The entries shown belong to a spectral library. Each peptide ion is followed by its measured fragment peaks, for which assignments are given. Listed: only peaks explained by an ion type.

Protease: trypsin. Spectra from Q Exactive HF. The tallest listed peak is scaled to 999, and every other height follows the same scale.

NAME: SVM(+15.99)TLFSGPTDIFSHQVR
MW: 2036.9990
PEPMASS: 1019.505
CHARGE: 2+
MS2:
[1343.670,999] <y12>
[1490.740,873] <y13>
[1256.637,733] <y11>
[1199.618,525] <y10>
[417.179,524] <b4-H2O>
[886.489,429] <y7>
[231.079,410] <int(M(+15.99)T-H2O)>
[530.265,390] <b5-H2O>
[249.090,322] <int(M(+15.99)T)>
[334.142,288] <b3>
[773.398,241] <y6>
[435.191,234] <b4>
[175.119,217] <y1>
[626.334,195] <y5>
[1001.504,179] <y8>
[520.280,147] <a5>
[362.172,146] <int(M(+15.99)TL)>
[187.107,142] <b2>
[539.303,122] <y4>
[120.080,116] <Imm-F>
[270.145,108] <b3-CH4SO>
[274.187,107] <y2>
[371.195,96] <b4-CH4SO>
[745.862,95] <y13++>
[1704.855,92] <y15>
[628.819,92] <y11++>
[1603.829,87] <y14>
[987.503,87] <prec-CH4SO++>
[159.112,85] <a2>
[548.272,81] <b5>
[677.329,79] <b6-H2O>
[344.164,77] <int(M(+15.99)TL-H2O)>
[169.097,76] <b2-H2O>
[215.139,69] <int(TL)>
Confidence: 0.99

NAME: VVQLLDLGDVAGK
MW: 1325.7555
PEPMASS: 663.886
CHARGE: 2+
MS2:
[171.148,999] <a2>
[327.201,911] <b3>
[275.170,852] <y3>
[129.102,838] <y1-H2O>
[204.133,777] <y2>
[774.394,704] <y8>
[147.112,628] <y1>
[101.071,614] <Imm-Q>
[887.481,597] <y9>
[1000.554,567] <y10>
[659.360,468] <y7>
[546.288,436] <y6>
[555.808,431] <y11-H2O++>
[199.143,428] <b2>
[130.085,377] <y1-NH3>
[228.134,287] <int(VAG)>
[374.240,242] <y4>
[440.289,219] <b4>
[1128.612,189] <y11>
Confidence: 0.99

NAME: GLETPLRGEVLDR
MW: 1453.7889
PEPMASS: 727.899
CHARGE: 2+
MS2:
[175.118,999] <y1>
[578.326,405] <y10++>
[1280.683,357] <b12>
[143.117,229] <a2>
[171.112,228] <b2>
[1037.574,205] <y9-NH3>
[719.392,156] <prec-NH3++>
[718.899,135] <prec-H2O++>
[502.297,122] <y4>
[688.357,113] <y6>
[519.292,111] <y9-NH3++>
[953.497,96] <b9>
[273.119,86] <y2-NH3>
[527.803,85] <y9++>
[102.055,81] <Imm-E>
[569.815,74] <y10-NH3++>
Confidence: 0.99

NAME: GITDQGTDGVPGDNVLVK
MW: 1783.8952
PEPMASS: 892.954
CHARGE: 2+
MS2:
[841.477,999] <y8>
[101.071,266] <Imm-Q>
[483.217,220] <int(PGDNV)>
[129.102,213] <y1-H2O>
[143.117,180] <a2>
[147.112,171] <y1>
[596.303,163] <int(PGDNVL)>
[387.187,157] <b4>
[171.112,147] <b2>
[1270.664,136] <y13>
[997.571,127] <y10>
[130.086,115] <y1-NH3>
[272.159,99] <b3>
[345.139,88] <int(TDQ)>
[1112.592,86] <y11>
[572.374,79] <y5>
[402.159,75] <int(TDQG)>
[369.176,74] <b4-H2O>
[359.264,73] <y3>
Confidence: 0.99